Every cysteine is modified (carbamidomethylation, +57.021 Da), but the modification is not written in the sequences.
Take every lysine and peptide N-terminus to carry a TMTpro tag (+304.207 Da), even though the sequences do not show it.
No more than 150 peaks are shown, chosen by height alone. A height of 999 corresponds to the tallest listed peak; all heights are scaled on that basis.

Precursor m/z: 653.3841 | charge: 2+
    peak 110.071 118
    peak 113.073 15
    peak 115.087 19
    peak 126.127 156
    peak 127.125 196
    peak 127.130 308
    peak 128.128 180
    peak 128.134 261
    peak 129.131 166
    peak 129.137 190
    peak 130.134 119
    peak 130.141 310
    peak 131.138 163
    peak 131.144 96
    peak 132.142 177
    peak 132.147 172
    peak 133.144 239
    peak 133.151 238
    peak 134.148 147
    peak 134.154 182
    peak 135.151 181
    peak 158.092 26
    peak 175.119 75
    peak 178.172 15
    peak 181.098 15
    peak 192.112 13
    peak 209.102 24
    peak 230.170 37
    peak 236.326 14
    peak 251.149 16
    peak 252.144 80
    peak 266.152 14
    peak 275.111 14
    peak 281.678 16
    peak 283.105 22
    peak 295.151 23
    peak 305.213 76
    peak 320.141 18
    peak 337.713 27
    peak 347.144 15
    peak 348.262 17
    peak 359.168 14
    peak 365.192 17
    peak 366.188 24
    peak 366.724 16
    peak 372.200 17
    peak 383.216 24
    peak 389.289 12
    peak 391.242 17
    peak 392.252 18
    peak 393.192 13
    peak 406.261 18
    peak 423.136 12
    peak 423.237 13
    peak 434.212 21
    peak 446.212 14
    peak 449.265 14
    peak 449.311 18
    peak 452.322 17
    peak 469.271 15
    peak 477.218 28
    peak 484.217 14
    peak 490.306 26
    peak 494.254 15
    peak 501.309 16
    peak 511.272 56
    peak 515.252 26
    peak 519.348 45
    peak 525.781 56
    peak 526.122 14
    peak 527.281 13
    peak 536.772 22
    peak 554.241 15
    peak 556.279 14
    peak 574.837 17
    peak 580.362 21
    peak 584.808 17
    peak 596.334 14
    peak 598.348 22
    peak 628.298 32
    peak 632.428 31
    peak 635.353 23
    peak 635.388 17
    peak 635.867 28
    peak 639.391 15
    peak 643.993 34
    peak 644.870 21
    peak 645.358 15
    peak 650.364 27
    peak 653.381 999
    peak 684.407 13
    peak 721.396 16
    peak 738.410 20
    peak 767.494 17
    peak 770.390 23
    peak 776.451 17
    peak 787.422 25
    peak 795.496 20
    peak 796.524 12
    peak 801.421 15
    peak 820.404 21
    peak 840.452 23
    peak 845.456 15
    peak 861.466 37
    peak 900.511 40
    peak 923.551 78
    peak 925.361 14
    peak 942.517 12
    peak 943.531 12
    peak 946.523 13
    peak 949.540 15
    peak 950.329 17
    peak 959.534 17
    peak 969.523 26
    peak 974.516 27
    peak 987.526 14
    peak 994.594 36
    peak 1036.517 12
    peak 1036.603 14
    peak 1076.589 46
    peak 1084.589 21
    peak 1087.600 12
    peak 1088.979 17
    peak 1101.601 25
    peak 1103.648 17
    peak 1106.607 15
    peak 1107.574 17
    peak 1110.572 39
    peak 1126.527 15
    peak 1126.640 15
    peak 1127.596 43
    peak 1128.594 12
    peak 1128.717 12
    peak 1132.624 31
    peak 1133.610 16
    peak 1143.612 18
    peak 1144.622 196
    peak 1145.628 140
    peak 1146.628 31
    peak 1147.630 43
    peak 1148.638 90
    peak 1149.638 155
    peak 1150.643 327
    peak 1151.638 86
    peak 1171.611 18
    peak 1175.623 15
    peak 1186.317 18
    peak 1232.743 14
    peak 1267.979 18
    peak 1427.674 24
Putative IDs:
#1 TLLYQAHR [high, 99%]
Formula: C53[13C]7H97N15[15N]2O15
Calculated mass: 1304.7526 Da
Error: +0.8 ppm
Intensity explained: 63%
Protein's organism: Homo sapiens
Specificity: one end was not made by the enzyme
Peak annotations:
* 653.381 = precursor^2
* 130.141 = reporter ion
* 127.130 = reporter ion
* 128.134 = reporter ion
* 133.144 = reporter ion
* 133.151 = reporter ion
* 127.125 = reporter ion
* 129.137 = reporter ion
* 134.154 = reporter ion
* 135.151 = reporter ion
* 128.128 = reporter ion
* 132.142 = reporter ion
* 132.147 = reporter ion
* 129.131 = reporter ion
* 131.138 = reporter ion
* 126.127 = reporter ion
* 134.148 = reporter ion
* 130.134 = reporter ion
* 110.071 = immonium H
* 131.144 = reporter ion
* 923.551 = b5
* 305.213 = whole tag
* 175.119 = y1
* 511.272 = y4
* 519.348 = b2
* 900.511 = y7
* 994.594 = b6
* 632.428 = b3
* 158.092 = y1-17
* 787.422 = y6
* 366.188 = y3-17
* 383.216 = y3
* 770.390 = y6-17
* 295.151 = y2-17
* 644.870 = precursor-17^2
* 795.496 = b4
* 406.261 = b1
* 494.254 = y4-17

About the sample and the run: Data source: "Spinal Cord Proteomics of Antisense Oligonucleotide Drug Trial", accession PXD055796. Biological source: Homo sapiens. Conditions of this sample: run type: fraction series; material: spinal cord tissue; extract: high-pH reversed-phase peptide fraction; fraction: 06. The digest was prepared with trypsin. How were the spectra acquired? On Orbitrap Astral, using HCD.